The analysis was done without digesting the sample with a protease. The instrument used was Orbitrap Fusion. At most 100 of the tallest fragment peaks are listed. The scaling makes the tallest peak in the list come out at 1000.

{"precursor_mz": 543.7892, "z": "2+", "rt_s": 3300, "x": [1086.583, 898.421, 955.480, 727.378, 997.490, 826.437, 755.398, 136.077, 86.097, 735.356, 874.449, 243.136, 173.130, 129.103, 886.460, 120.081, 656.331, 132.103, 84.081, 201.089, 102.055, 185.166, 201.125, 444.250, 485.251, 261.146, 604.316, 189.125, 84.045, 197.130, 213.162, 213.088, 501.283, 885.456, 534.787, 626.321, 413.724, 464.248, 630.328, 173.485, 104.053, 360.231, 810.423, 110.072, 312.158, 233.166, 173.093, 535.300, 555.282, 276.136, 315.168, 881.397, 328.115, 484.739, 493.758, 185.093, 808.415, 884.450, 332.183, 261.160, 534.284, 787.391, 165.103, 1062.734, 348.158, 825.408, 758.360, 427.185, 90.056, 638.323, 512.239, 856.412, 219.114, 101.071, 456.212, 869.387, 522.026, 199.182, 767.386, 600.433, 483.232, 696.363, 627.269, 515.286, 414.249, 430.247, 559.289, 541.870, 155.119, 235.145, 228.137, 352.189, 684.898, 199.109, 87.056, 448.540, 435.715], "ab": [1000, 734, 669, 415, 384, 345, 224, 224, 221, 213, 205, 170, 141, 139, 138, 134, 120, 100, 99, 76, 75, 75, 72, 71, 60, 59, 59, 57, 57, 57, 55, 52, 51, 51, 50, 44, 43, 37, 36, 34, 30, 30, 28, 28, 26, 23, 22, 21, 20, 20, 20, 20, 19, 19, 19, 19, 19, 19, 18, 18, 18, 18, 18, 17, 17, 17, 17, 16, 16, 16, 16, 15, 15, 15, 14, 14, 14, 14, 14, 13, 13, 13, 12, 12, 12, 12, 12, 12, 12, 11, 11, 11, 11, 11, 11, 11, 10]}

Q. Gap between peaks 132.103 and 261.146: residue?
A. The spacing of 129.043 matches glutamate (E), whose residue mass is 129.043.

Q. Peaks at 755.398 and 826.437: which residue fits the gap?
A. A gap of 71.039 fits alanine (A), residue mass 71.037.

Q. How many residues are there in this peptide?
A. Residues: 10.

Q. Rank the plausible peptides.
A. SLKDPDVAEL
Confidence in the match: firm, 99%
Alternative assignments: -

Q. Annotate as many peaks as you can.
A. 84.05 [imm. E-H2O], 84.08 [imm. K-NH3], 86.10 [imm. L/I], 102.06 [imm. E], 132.10 [y1], 173.13 [a2], 201.13 [b2], 243.14 [y2-H2O], 261.15 [y2], 312.16 [int. PDV], 328.12 [int. DPD], 332.18 [y3], 413.72 [b8 2+], 427.19 [int. DPDV], 444.25 [b4], 456.21 [int. KDPD], 512.24 [int. PDVAE], 534.79 [prec-H2O 2+], 638.32 [b6-H2O], 656.33 [b6], 755.40 [b7], 758.36 [y7], 826.44 [b8], 886.46 [y8], 955.48 [b9], 1086.58 [prec]
Probably mixed in: KQFAEMYVA (2+, m/z 543.77): 90.06 [y1], 189.13 [y2], 352.19 [y3], 483.23 [y4], 604.32 [b5], 735.36 [b6], 898.42 [b7], 997.49 [b8]